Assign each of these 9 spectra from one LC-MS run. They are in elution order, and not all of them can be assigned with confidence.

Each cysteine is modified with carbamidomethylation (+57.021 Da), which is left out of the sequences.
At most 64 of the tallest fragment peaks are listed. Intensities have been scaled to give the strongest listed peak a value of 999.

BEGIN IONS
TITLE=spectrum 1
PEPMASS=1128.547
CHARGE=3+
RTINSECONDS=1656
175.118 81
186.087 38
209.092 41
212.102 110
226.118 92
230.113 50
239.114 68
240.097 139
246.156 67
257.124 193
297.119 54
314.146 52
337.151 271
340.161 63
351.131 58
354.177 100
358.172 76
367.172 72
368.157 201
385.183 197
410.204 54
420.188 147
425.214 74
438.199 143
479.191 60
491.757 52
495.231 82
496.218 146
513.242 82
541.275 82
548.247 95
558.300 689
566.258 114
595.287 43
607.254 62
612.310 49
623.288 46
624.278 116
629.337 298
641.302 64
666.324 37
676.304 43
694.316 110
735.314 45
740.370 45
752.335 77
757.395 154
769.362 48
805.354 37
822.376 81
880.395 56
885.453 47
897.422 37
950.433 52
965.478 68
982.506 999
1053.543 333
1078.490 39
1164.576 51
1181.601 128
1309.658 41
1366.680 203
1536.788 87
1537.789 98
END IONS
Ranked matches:
#1 QQQQQQQQQQQQQQQHSAVLAVSPSQNPR | fairly high, 90%
Calculated mass: 3382.6475 Da | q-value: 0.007
Marked peaks: y1 (175.118), b2 (257.124), b3 (385.183), b4 (513.242), b5 (641.302), b6 (769.362), b7 (897.422), b2-H2O (239.114), b2-NH3 (240.097), b3-H2O (367.172), b3-NH3 (368.157), b4-H2O (495.231), b4-NH3 (496.218), b5-H2O (623.288), b5-NH3 (624.278), b6-NH3 (752.335), b7-NH3 (880.395), QNP internal (340.161)

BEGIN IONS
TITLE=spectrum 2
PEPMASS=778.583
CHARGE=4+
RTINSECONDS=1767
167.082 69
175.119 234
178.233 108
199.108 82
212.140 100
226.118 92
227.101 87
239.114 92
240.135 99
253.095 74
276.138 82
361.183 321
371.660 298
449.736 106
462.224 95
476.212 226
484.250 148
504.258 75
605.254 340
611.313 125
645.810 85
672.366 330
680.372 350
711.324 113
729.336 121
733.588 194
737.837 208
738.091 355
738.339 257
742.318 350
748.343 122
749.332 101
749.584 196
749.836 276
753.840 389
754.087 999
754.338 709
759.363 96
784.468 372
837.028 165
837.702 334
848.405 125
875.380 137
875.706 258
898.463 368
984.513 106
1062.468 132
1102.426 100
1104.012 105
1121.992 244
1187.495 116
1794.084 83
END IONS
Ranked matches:
#1 M[+15.9949]KLDHELS[+79.9663]LDRESEAGTGSSEHEDGER as its M+1 isotope | very low, 30%
#2 M[+15.9949]KLDHELSLDRES[+79.9663]EAGTGSSEHEDGER as its M+1 isotope | very low, 25%
#3 M[+15.9949]KLDHELSLDRESEAGT[+79.9663]GSSEHEDGER as its M+1 isotope | very low, 15%
#4 M[+15.9949]KLDHELSLDRESEAGTGSS[+79.9663]EHEDGER as its M+1 isotope | very low, 10%
#5 another sequence or form | very low, 20%
The doubt is over which residue is modified.
Marked peaks (top candidate): y1 (175.119), y3 (361.183), y4 (476.212), y5 (605.254), y6 (742.318), y6²⁺ (371.660), b2 (276.138), b4 (504.258), y21-H3PO4²⁺ (1121.992), b2-CH4SO (212.140), precursor-H3PO4⁴⁺ (753.840), precursor-H3PO4⁴⁺ 13C (754.087), precursor-H3PO4⁴⁺ 13C2 (754.338)

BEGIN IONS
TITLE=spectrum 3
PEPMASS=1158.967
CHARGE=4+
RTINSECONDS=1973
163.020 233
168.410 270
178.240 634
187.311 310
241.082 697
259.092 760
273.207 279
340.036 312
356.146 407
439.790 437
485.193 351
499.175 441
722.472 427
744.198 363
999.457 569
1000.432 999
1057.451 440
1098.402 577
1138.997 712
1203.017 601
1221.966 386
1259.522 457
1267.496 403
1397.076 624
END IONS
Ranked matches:
#1 S[+79.9663]AAGSEKEEEPEEEEEEEEEYDEEEEEEDDDRPPKKPR as its M+1 isotope | very low, 35%
#2 SAAGS[+79.9663]EKEEEPEEEEEEEEEYDEEEEEEDDDRPPKKPR as its M+1 isotope | very low, 25%
#3 another sequence or form | low, 40%
The doubt is over which residue is modified.
Marked peaks (top candidate): y6 (722.472), y7²⁺ (439.790), y16²⁺ (999.457), y19²⁺ (1203.017), b7²⁺ (356.146), b10 (1098.402), b6-H3PO4 (485.193), b10-H3PO4 (1000.432)

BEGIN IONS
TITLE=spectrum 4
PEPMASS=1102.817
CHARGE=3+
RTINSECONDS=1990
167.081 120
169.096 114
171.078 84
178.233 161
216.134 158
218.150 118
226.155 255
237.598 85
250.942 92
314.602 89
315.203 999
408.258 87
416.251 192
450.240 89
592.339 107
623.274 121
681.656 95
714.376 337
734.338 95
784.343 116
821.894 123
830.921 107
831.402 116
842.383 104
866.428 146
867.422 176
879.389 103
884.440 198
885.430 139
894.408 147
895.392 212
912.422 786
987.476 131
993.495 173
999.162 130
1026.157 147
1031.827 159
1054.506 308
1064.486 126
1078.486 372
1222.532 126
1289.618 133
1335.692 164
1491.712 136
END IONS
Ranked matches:
#1 KPGNNEGSGAPS[+79.9663]PLSKS[+79.9663]SPATTVTS[+79.9663]PNSTPAK | low, 40%
#2 KPGNNEGSGAPS[+79.9663]PLS[+79.9663]KSSPATTVTS[+79.9663]PNSTPAK | very low, 35%
#3 another sequence or form | very low, 25%
The doubt is over which residue is modified.
Marked peaks (top candidate): y2 (218.150), y3 (315.203), y4 (416.251), y7 (714.376), b2 (226.155), b10 (912.422), y9-H3PO4 (884.440), b6-NH3 (623.274), b10-H2O (894.408), b10-NH3 (895.392), b12-H3PO4 (1078.486), b18-H3PO4²⁺ (879.389), AP internal (169.096), SK internal (216.134)

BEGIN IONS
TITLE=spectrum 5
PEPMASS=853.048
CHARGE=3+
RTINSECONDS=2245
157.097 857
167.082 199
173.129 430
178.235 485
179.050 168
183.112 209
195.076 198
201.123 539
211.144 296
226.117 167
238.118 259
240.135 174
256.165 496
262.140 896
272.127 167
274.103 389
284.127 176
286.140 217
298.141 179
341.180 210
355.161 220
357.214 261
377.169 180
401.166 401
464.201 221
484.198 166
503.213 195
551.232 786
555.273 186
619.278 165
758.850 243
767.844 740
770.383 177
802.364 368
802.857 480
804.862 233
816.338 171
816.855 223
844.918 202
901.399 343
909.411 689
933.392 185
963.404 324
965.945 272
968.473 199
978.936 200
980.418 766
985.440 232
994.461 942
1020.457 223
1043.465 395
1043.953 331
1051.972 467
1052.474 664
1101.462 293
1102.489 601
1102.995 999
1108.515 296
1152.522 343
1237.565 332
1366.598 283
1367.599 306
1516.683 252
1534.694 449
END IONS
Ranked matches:
#1 GVVTN[+0.9840]GLDVS[+79.9663]PAEEKKGEDSSDDK | fairly high, 90%
Calculated mass: 2556.1116 Da
Marked peaks: y2 (262.140), y3 (377.169), y4 (464.201), y5 (551.232), y9 (980.418), y10 (1108.515), y11 (1237.565), y11²⁺ (619.278), y12 (1366.598), y14 (1534.694), y14²⁺ (767.844), y19²⁺ (1043.465), b2 (157.097), b3 (256.165), b4 (357.214), y9-NH3 (963.404), y14-H2O (1516.683), y14-H2O²⁺ (758.850), y15-H3PO4²⁺ (802.364), y17-H3PO4²⁺ (909.411), y18-H3PO4²⁺ (965.945), y19-H3PO4²⁺ (994.461), y20-H3PO4²⁺ (1051.972), b11-H2O (1102.489), VT-CO internal (173.129), VT-H2O internal (183.112), VT internal (201.123), TN[+0.9840]G internal (274.103), N[+0.9840]GL internal (286.140), PAE internal (298.141), N[+0.9840]GLD internal (401.166), y20-H3PO4²⁺ 13C (1052.474), y12 13C (1367.599)

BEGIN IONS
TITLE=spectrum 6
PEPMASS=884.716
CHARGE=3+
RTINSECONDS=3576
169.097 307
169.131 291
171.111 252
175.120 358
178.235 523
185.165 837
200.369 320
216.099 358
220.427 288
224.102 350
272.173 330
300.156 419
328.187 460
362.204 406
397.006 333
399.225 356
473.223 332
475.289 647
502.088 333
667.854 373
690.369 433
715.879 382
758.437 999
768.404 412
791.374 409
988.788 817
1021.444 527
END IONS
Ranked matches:
#1 LVDAICDKMS[+79.9663]DSM[+15.9949]DTDPSVLGASK as its M+1 isotope | very low, 30%
#2 LVDAICDKM[+15.9949]SDSMDT[+79.9663]DPSVLGASK as its M+1 isotope | very low, 25%
#3 LVDAICDKM[+15.9949]SDS[+79.9663]MDTDPSVLGASK as its M+1 isotope | very low, 20%
#4 LVDAICDKM[+15.9949]S[+79.9663]DSMDTDPSVLGASK as its M+1 isotope | very low, 15%
The doubt is over which residue is modified.
Marked peaks (top candidate): y4 (362.204), y5 (475.289), y8 (758.437), b3 (328.187), b4 (399.225), a2 (185.165), GAS internal (216.099), DAI internal (300.156)

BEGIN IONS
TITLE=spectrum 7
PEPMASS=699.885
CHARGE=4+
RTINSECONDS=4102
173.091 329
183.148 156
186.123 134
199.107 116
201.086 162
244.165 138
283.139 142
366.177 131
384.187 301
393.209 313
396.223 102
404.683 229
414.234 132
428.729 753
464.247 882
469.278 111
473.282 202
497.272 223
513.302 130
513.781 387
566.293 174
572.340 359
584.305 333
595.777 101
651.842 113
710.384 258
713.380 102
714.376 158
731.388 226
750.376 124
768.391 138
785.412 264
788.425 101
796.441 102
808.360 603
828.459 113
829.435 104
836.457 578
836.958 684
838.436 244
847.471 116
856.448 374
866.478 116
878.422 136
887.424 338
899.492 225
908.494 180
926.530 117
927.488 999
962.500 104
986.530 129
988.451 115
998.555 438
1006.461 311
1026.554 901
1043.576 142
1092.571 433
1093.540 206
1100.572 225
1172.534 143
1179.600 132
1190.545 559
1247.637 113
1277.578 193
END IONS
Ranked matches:
#1 AENGKLVIN[+0.9840]GKPITIFQERDPTNIK | low, 50%
#2 AEN[+0.9840]GKLVINGKPITIFQERDPTNIK | very low, 30%
#3 another sequence or form | very low, 20%
The doubt is over which residue is modified.
Marked peaks (top candidate): y5 (572.340), y9 (1100.572), y10 (1247.637), y12²⁺ (731.388), y14²⁺ (836.457), y17²⁺ (986.530), b2 (201.086), a2 (173.091), y14²⁺ 13C (836.958)

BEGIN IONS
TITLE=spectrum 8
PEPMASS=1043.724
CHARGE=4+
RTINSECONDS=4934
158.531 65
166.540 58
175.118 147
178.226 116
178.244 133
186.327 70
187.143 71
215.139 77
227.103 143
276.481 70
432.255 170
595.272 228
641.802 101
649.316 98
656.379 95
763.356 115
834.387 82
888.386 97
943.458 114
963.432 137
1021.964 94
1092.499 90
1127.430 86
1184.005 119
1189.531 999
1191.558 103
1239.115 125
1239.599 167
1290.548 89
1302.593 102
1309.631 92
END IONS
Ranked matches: no reliable match

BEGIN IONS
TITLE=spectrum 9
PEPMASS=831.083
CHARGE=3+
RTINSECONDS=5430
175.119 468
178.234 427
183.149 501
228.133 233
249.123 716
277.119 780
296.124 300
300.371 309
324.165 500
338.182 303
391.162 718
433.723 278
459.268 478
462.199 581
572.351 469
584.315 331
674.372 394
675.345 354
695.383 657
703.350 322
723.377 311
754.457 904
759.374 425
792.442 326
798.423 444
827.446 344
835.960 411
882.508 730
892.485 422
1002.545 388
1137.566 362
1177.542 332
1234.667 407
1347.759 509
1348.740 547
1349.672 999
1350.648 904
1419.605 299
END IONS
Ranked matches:
#1 FENAFLSHVISQHQS[+79.9663]LLGNIR as its M+1 isotope | high, 99%
Calculated mass: 2489.2217 Da
Marked peaks: y1 (175.119), y4 (459.268), y5 (572.351), b2 (277.119), b3 (391.162), b4 (462.199), y7-H3PO4 (754.457), y11-H3PO4 (1234.667), y12-H3PO4 (1347.759), y14-H3PO4²⁺ (792.442), y15-H3PO4²⁺ (835.960), a2 (249.123), NI internal (228.133), SHV internal (324.165), LSH internal (338.182)

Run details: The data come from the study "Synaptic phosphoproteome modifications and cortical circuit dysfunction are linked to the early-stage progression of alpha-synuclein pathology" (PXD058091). The material is from Mus musculus. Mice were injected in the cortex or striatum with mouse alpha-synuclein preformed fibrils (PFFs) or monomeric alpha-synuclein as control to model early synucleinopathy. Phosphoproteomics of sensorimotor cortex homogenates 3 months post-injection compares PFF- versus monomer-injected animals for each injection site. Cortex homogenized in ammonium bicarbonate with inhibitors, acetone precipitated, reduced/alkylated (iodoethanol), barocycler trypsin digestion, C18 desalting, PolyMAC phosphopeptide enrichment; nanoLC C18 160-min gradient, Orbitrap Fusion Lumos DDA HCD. The sample was digested using trypsin. MS2 spectra: HCD, acquired on Orbitrap Fusion Lumos.